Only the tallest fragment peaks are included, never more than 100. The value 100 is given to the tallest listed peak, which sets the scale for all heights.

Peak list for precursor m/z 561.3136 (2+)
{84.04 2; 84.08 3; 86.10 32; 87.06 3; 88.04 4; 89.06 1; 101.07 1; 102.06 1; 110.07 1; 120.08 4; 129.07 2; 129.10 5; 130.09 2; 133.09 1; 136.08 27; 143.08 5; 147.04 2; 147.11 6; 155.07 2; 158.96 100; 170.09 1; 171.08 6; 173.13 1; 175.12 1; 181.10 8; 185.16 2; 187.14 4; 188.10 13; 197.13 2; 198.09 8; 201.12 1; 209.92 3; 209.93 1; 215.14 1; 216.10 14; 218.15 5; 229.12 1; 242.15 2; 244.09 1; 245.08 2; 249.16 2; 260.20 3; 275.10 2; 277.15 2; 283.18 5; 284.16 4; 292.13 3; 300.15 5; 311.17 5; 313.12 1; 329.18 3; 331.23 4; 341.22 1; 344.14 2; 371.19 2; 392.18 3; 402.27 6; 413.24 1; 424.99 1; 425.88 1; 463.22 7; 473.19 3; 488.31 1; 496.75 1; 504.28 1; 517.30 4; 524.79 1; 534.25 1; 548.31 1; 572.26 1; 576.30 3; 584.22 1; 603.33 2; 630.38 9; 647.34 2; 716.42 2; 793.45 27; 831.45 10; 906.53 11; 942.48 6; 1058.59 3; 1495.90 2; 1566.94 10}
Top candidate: NTIYLDALAK
Reliability: 0.99
PTMs: none; Error: -0.2 ppm; Share of listed intensity explained: 46%; Backbone bonds with an ion: 8 of 9; Organism: Nitrososphaera viennensis
Explained peaks: 147.11 -> y1, 218.15 -> y2, 331.23 -> y3, 402.27 -> y4, 517.30 -> y5, 630.38 -> y6, 793.45 -> y7, 906.53 -> y8, 216.10 -> b2, 329.18 -> b3, 129.10 -> y1-H2O, 130.09 -> y1-NH3, 201.12 -> y2-NH3, 198.09 -> b2-H2O, 311.17 -> b3-H2O, 87.06 -> a1, 188.10 -> a2, 300.15 -> LDA internal, 371.19 -> DALA internal, 392.18 -> YLD internal, 413.24 -> LDAL internal, 463.22 -> YLDA internal, 84.08 -> K-NH3 immonium, 86.10 -> L/I immonium, 88.04 -> D immonium, 136.08 -> Y immonium

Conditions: The sample analysed here came from Nitrososphaera viennensis EN76. The study characterises the membrane protein complexes of the ammonia-oxidizing archaeon Nitrososphaera viennensis to determine the subunit composition of the ammonia monooxygenase (AMO) complex. Membrane proteins from bioreactor-grown cells were separated by blue native PAGE, and gel bands were analysed by proteomics. The main AMO band was further resolved by SDS-Tricine-PAGE, and an AmoC band was digested with trypsin, chymotrypsin or GluC to distinguish AmoC homologs. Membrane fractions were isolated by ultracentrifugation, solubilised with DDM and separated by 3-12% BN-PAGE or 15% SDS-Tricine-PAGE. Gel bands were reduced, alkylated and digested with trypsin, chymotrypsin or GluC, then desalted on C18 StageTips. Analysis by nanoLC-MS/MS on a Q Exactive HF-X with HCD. Recorded for this sample: strain: EN76; material: membrane fraction; medium: freshwater medium with ammonium chloride and pyruvate; setting: continuous bioreactor culture; extract: n-dodecyl-beta-D-maltoside solubilised membrane proteins, gel bands. Cleaved with trypsin. Fragment m/z values are singly charged equivalents where a charge could be assigned, and as recorded otherwise.